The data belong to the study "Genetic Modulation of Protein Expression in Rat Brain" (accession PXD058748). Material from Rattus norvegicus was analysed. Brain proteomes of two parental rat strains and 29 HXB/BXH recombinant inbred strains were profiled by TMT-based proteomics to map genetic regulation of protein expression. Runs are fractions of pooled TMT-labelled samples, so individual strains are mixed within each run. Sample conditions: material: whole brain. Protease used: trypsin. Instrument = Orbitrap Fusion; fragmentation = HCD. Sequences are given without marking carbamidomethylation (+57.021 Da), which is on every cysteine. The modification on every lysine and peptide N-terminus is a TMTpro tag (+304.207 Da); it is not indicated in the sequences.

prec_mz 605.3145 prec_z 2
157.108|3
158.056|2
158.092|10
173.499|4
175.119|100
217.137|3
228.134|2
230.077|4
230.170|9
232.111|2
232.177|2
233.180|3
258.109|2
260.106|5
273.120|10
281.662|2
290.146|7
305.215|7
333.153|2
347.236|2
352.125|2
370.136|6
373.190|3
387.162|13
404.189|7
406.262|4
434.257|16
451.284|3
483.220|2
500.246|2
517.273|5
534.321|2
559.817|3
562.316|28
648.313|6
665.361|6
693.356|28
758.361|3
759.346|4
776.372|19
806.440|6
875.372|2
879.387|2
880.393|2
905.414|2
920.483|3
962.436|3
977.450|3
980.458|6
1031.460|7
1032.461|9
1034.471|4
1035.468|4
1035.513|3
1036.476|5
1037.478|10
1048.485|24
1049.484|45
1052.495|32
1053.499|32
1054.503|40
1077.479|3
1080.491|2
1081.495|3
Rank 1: EQMINDR
Match confidence: firm
Modified residues: only the fixed ones
Elemental formula: C43[13C]7H85N13[15N]2O17S
Intensity explained: 52%
Cleavages seen: 6 of 6
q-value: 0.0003
Organism: Rattus norvegicus
Annotated peaks:
y1-H2O 157.108
y1-NH3 158.092
y1 175.119
internal-IN 228.134
internal-ND 230.077
internal-QM-CO 232.111
internal-QM 260.106
y2-NH3 273.120
y2 290.146
cleaved tag 305.215
internal-QMI 373.190
y3-NH3 387.162
y3 404.189
a1 406.262
b1 434.257
y4-NH3 500.246
y4 517.273
a2 534.321
b2 562.316
y5 648.313
a3 665.361
b3 693.356
y6-H2O 758.361
y6-NH3 759.346
y6 776.372
b4 806.440
b5 920.483
b6 1035.513